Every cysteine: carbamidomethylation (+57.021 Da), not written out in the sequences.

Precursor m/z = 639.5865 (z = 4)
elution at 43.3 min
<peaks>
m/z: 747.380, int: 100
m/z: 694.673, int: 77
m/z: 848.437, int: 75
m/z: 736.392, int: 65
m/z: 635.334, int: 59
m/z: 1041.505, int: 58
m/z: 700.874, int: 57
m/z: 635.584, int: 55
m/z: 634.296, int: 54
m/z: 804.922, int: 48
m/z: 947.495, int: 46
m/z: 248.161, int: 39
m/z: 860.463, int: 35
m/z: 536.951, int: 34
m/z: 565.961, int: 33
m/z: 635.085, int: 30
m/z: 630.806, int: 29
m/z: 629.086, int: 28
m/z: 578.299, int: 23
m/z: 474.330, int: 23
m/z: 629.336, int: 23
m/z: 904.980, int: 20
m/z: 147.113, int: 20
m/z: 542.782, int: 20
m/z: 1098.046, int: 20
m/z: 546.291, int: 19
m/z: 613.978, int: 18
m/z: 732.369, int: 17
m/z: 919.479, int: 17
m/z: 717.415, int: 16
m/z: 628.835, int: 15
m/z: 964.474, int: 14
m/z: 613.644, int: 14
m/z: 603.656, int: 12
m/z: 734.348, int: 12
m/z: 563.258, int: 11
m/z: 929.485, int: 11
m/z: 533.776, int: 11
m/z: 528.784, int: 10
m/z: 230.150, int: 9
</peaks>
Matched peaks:
ion	m/z
y(1) +K	147.113
y(2) +T	248.161
y(4) +LL	474.330
y(7) +GAD	717.415
y(9) +SD	919.479
y(13)^2+	700.874
y(14)^2+ +A	736.392
y(15)^2+ +H	804.922
y(15)^3+	536.951
y(16)^2+ +S	848.437
y(16)^3+	565.961
y(17)^2+ +L	904.980
y(17)^3+	603.656
b(4)	563.258
b(5) +A	634.296
b(6) +L	747.380
b(7) +L	860.463
b(8) +S	947.495
b(9)^2+ +H	542.782
b(10)^2+ +A	578.299
b(14)^3+	546.291
b(16)^3+ +SD	613.644
b(19)^2+ +GAD	1041.505
b(19)^3+	694.673
b(20)^2+ +L	1098.046
b(20)^3+	732.369
y(2)-H2O	230.150
b(8)-H2O	929.485
b(9)-H2O^2+	533.776
p-H2O^4+	635.085
p-NH3^4+	635.334
b(16)^3+ 13C	613.978
p-NH3^4+ 13C	635.584
Peptide: [Carbamyl]-YRAEALLSHAPRLDSDGADLLTK (confidence 0.65) or something unlisted (confidence 0.35)
Precursor neutral mass: 2554.317 Da

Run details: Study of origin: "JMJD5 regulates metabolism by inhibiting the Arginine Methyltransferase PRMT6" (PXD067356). The study's record names Homo sapiens and Mus musculus. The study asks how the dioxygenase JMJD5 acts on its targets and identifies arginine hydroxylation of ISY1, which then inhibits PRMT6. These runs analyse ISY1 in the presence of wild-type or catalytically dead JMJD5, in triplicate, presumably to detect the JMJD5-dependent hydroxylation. Recorded for this sample: genotype: JMJD5 wild type. The protease used was trypsin. MS instrument: Orbitrap Fusion Lumos | fragmentation: HCD.